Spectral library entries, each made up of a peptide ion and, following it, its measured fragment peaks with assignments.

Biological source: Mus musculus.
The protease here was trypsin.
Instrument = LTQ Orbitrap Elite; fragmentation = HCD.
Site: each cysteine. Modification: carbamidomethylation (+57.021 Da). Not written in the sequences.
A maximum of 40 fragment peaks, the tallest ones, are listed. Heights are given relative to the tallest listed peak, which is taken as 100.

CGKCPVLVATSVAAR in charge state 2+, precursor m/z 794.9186
129.102   51
147.112   8
175.119   11 y1
178.277   8
178.296   8
186.124   11 int GK
218.059   12 b2
257.161   5
258.145   8 int SVA
275.171   8
301.151   10
328.144   5 b3-H2O
346.155   19 b3
347.230   7
363.180   5
386.242   5
397.164   9
414.233   5
415.179   5
437.187   7
449.203   13
462.257   8
489.160   11 b4-NH3
506.185   34 b4
513.302   5
607.320   6
628.327   9
675.378   18 y7
720.372   9
741.407   6
774.445   20 y8
785.916   7 parent-H2O 2+
786.417   9 parent-H2O 2+ isotope
848.470   6
887.529   19 y9
986.595   9 y10
1076.579   8
1083.649   100 y11
1175.648   6
1243.679   32 y12
Confidence in the match: near certain

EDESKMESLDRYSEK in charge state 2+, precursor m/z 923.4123
129.102   100 y1-H2O
147.113   12 y1
175.118   16
178.274   27
178.293   94
199.071   21
209.102   20
216.134   52 int SK
217.083   15 a2
240.135   13
245.077   18 b2
258.144   13 y2-H2O
322.186   16
356.106   13 b3-H2O
363.189   18 y3
374.119   23 b3
456.213   12
682.350   36 y5
693.324   13
702.278   20 b6-H2O
736.856   18 y12 2+
737.351   22
792.371   19 y13-H2O 2+
797.377   20 y6
801.377   34 y13 2+
803.151   13
825.453   14
859.387   18
859.878   29
894.479   12
906.400   20
914.406   62 parent-H2O 2+
997.491   65 y8
1109.537   16
1126.543   53 y9
1129.477   16
1257.571   89 y10
1385.664   21 y11
1473.703   15
1712.504   14
Confidence in the match: near certain

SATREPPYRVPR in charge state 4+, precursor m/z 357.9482
129.103   4
131.082   38 a2
159.077   8 b2
175.119   7 y1
241.130   6
255.146   4 y2-NH3
258.157   4 int TR
272.172   8 y2
278.149   4
329.194   3 int ATR
345.707   4 y5 2+
371.241   7 y3
385.720   5 y6-NH3 2+
387.200   11 int TRE
390.557   5 y9 3+
394.233   37 y6 2+
409.565   8
416.226   4 b4
418.236   9
418.568   10
424.240   100 y10 3+
430.241   5
434.247   8 y7-NH3 2+
436.244   4
441.915   19
442.249   19
442.760   62 y7 2+
447.919   94 y11 3+
458.237   10 int ATRE
484.252   6 int TREP
486.261   3
498.276   6 y8-H2O 2+
507.281   8 y8 2+
510.316   8 y4-NH3
517.275   4 a5
545.269   6 b5
576.818   6 y9-NH3 2+
627.342   5 y10-NH3 2+
673.379   9 y5-NH3
770.431   5 y6-NH3
Confidence in the match: near certain

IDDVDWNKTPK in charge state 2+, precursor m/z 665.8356
129.102   38 y1-H2O
130.086   11 y1-NH3
136.076   14
147.113   18 y1
159.113   16
175.119   23
178.287   100
187.107   28
187.144   16
201.124   29 a2
215.138   11
226.154   13 y2-H2O
229.118   25 b2
243.145   16 int NK
244.165   74 y2
330.129   13 int DDV
344.145   80 b3
345.212   18 y3
415.219   12
435.251   15
435.751   35
436.254   46
494.264   23 y8 2+
513.258   10
517.272   23
544.254   11 b9 2+
551.778   19 y9 2+
579.304   11
600.781   11 y10-NH3 2+
609.291   25 y10 2+
645.300   13
656.831   17 parent-H2O 2+
773.430   32 y6
859.396   12
888.456   51 y7
987.533   11 y8
1087.506   12 b9
1102.551   25 y9
1119.551   10
1217.581   31 y10
Confidence in the match: near certain